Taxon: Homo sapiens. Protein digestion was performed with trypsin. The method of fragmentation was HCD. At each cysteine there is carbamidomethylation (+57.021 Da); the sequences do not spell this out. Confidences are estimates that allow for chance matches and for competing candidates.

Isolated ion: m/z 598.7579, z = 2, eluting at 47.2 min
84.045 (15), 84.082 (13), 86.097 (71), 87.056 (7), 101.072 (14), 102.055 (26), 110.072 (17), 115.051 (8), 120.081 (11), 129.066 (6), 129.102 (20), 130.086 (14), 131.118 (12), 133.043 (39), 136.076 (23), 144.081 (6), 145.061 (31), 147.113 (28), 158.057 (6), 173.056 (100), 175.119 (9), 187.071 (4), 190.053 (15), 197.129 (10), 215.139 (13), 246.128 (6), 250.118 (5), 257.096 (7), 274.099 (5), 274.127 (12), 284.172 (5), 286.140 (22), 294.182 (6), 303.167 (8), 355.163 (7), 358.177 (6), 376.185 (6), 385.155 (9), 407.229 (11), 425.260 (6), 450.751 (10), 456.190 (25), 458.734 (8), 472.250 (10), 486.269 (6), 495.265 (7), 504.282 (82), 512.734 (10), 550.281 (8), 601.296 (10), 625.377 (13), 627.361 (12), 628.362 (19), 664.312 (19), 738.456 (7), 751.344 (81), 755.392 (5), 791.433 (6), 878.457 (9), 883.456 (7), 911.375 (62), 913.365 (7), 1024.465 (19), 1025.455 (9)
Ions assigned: 147.113 y1 +K, 407.229 y3 +PY, 504.282 y4 +P, 664.312 y5 +C, 751.344 y6 +S, 911.375 y7 +C, 456.190 y7^2+, 1024.465 y8 +L, 512.734 y8^2+, 173.056 b1 +[+43.0058]-E, 286.140 b2 +L, 129.102 y1-18, 130.086 y1-17, 486.269 y4-18, 145.061 a1, 358.177 int(PPY), 84.045 E-18 immonium, 84.082 K-17 immonium, 86.097 L/I immonium, 102.055 E immonium, 133.043 C(cam) immonium, 136.076 Y immonium
Candidate peptides:
- [+43.0058]-ELCSCPPYK - 99%
Modifications: carbamylation on the N-terminus
Species: Homo sapiens
Precursor neutral mass: 1195.501 Da